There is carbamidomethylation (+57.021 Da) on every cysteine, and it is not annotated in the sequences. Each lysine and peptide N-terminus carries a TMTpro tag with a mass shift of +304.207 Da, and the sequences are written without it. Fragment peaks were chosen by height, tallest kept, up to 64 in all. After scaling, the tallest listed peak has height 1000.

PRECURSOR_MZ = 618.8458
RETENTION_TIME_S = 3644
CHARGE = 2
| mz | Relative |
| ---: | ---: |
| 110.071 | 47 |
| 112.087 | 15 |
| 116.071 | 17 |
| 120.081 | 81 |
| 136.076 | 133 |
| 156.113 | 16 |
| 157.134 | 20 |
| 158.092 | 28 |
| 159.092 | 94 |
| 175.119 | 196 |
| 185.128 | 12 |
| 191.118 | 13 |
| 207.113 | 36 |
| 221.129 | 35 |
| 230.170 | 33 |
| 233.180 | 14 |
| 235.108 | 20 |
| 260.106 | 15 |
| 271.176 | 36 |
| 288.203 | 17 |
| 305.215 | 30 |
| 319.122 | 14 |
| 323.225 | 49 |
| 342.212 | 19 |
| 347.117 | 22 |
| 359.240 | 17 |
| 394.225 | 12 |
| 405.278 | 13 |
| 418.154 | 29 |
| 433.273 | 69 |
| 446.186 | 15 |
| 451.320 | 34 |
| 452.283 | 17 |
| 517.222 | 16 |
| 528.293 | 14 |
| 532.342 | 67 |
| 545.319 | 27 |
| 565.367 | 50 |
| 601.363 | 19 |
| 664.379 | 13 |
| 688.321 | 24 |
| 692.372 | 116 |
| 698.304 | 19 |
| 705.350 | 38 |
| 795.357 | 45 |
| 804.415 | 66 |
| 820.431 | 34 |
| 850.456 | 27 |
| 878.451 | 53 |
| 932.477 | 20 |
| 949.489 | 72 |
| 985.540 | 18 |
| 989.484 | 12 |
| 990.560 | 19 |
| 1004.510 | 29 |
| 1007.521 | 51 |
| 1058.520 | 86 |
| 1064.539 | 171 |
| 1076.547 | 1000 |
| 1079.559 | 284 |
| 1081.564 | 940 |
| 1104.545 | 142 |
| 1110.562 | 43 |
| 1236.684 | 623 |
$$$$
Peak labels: 112.087 = imm. R-NH3, 158.092 = y1-NH3, 159.092 = imm. W, 175.119 = y1, 271.176 = y2-NH3, 288.203 = y2, 305.215 = whole tag, 342.212 = y3-NH3, 359.240 = y3, 405.278 = a1, 433.273 = b1, 528.293 = y4-NH3, 532.342 = b2, 545.319 = y4, 664.379 = a3, 688.321 = y5-NH3, 692.372 = b3, 705.350 = y5, 804.415 = y6, 850.456 = a4, 878.451 = b4, 949.489 = b5, 1236.684 = parent
Best hit: QVCWALR 0.99
PTMs: only the fixed ones
Molecular formula: C49[13C]7H90N14[15N]2O13S
Theoretical neutral mass: 1235.6770 Da
Intensity explained: 31%
Cleavages seen: 6 of 6
Protein: Transportin 3 (Tnpo3, D4AAM0)
Species: Rattus norvegicus

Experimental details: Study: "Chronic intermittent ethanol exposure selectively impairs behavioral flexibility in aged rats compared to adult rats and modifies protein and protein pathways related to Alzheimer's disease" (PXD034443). Taxon: Rattus norvegicus. The sample: material: hippocampus; time: young adult (8 weeks old at start); tmt mix: ethanol gavage and water gavage rats; fraction: 11. Peptides were generated by digestion with trypsin. The spectra were recorded on Q Exactive HF.